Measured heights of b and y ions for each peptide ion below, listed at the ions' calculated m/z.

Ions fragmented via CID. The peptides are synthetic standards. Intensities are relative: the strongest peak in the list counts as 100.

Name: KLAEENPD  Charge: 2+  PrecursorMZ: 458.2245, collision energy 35
231.098 90 y2
242.186 3 b2
313.223 9 b3
343.179 2 b6^2
345.140 13 y3
391.706 10 b7^2
442.266 12 b4
474.183 6 y4
571.309 18 b5
603.226 10 y5
674.263 6 y6
685.352 100 b6

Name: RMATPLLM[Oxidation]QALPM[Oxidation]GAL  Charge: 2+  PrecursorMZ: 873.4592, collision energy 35
359.186 1 b3
460.234 8 b4
504.249 60 y5
557.286 1 b5
617.333 9 y6
670.370 6 b6
688.370 2 y7
743.883 3 b13^2
772.393 5 b14^2
783.455 10 b7
807.912 51 b15^2
816.428 6 y8
930.490 6 b8
963.464 6 y9
1058.549 4 b9
1076.548 3 y10
1129.586 11 b10
1242.670 100 b11
1286.685 13 y12
1387.732 2 y13

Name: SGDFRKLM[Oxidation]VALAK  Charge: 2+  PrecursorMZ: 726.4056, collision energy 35
218.150 1 y2
260.088 1 b3
331.234 4 y3
381.233 2 y7^2
402.271 5 y4
402.722 2 b7^2
407.156 2 b4
476.239 2 b8^2
501.340 4 y5
523.331 2 y9^2
525.774 4 b9^2
561.292 9 b10^2
563.257 7 b5
596.865 100 y10^2
617.834 14 b11^2
648.375 4 y6
653.353 23 b12^2
654.379 4 y11^2
682.890 4 y12^2
691.352 5 b6
761.459 2 y7
804.436 4 b7
889.554 3 y8
951.472 9 b8
1050.540 6 b9
1121.577 8 b10
1234.661 8 b11
1305.698 7 b12